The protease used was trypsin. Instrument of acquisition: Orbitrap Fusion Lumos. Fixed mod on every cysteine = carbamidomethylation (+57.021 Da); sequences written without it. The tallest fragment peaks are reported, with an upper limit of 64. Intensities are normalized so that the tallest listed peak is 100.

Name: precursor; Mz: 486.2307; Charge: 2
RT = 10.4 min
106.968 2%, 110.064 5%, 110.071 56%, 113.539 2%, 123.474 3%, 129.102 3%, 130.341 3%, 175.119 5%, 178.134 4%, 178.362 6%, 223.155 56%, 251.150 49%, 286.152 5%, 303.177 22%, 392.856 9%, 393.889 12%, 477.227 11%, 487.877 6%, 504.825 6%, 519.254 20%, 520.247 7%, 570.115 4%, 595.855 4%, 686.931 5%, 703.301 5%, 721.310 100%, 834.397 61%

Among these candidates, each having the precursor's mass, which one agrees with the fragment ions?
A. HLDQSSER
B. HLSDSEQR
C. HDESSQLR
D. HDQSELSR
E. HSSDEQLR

Select B (HLSDSEQR). Matched fragment ions of the b and y series: 4 for A, 6 for B, 2 for C, 2 for D and 2 for E.

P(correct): 99%
Explained peaks:
- 721.310: y6
- 834.397: y7
- 110.071: H immonium
- 223.155: a2
- 251.150: b2
- 303.177: y2
- 519.254: y4
- 477.227: prec-H2O^2+
- 703.301: y6-H2O
- 175.119: y1
- 286.152: y2-NH3